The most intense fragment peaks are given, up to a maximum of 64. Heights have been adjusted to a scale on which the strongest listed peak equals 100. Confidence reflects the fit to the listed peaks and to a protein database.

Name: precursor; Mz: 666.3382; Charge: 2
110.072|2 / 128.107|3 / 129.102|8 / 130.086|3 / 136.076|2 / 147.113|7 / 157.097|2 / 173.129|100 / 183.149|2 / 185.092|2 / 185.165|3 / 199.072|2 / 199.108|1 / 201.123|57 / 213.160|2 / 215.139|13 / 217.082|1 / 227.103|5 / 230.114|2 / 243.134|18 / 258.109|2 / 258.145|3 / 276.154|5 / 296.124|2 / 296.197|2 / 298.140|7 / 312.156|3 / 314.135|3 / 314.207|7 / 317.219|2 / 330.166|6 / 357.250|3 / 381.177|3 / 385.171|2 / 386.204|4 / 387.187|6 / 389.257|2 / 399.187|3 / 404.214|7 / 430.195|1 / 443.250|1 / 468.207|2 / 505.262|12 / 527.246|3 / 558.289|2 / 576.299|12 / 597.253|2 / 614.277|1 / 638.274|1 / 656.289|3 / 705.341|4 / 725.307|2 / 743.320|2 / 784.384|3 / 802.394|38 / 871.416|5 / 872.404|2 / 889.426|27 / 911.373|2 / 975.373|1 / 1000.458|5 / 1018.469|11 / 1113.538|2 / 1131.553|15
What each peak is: y1 at 147.113 | y2 at 276.154 | y3 at 404.214 | y4 at 505.262 | y5 at 576.299 | y6 at 705.341 | y7 at 802.394 | y8 at 889.426 | y9 at 1018.469 | y10 at 1131.553 | b2 at 201.123 | b3 at 314.207 | b4 at 443.250 | y1-18 at 129.102 | y1-17 at 130.086 | y2-18 at 258.145 | y3-18 at 386.204 | y3-17 at 387.187 | y5-18 at 558.289 | y7-18 at 784.384 | y8-18 at 871.416 | y8-17 at 872.404 | y9-18 at 1000.458 | y10-18 at 1113.538 | b3-18 at 296.197 | a2 at 173.129 | int(SP-28) at 157.097 | int(SP) at 185.092 | int(VL-28) at 185.165 | int(ES-18) at 199.072 | int(PE-28) at 199.108 | int(VL) at 213.160 | int(LE-28) at 215.139 | int(ES) at 217.082 | int(PE) at 227.103 | int(TQ) at 230.114 | int(LE) at 243.134 | int(QE) at 258.109 | int(ESP-18) at 296.124 | int(PEA) at 298.140 | int(LES-18) at 312.156 | int(ESP) at 314.135 | int(LES) at 330.166 | int(SPEA) at 385.171 | int(PEAT) at 399.187 | int(EATQ) at 430.195 | int(PEATQ) at 527.246 | int(PEATQE) at 656.289
Sequences that fit:
1. TVLESPEATQEK (99%)
Formula: C56H94N14O23
Calculated mass: 1330.6616 Da
Bond coverage: 10 of 11
Measured neutral mass: 1330.662 Da
Stretches of unproven order: T1-V2

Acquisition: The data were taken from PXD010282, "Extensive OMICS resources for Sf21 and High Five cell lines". The study's record names Spodoptera frugiperda and Trichoplusia ni. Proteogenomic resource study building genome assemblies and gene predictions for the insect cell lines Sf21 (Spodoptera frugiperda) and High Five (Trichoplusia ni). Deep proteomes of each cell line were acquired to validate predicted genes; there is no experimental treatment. Digested with trypsin. The peak lists were processed by MaxQuant, which moves fragments of known charge to their 1+ m/z.